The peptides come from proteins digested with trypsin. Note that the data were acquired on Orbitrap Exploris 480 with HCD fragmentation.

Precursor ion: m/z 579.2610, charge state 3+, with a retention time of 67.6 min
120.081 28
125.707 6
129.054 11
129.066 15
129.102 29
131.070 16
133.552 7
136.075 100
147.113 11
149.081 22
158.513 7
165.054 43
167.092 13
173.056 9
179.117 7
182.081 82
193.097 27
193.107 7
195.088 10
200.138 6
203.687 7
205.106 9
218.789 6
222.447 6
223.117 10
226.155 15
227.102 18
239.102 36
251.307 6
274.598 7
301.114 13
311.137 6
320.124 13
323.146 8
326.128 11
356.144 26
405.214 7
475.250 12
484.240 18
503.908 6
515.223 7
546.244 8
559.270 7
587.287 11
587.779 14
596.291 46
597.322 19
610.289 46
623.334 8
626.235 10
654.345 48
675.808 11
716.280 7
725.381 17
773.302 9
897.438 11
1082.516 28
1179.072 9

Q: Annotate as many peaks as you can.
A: 120.081 = imm. F | 129.066 = internal GA | 136.075 = imm. Y | 167.092 = internal GH-CO | 173.056 = internal GD | 182.081 = y1 | 195.088 = internal GH | 226.155 = b2 | 227.102 = internal PE | 239.102 = y2 | 301.114 = internal GDQ | 323.146 = internal QGH | 326.128 = internal GHM | 356.144 = internal PEE | 484.240 = b4 | 597.322 = b5 | 610.289 = b12++ | 654.345 = b6 | 675.808 = b13++ | 725.381 = b7 | 897.438 = b9 | 1082.516 = b11

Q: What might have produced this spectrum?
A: KPEEIGAGDQGHMFGY
ID confidence: 0.99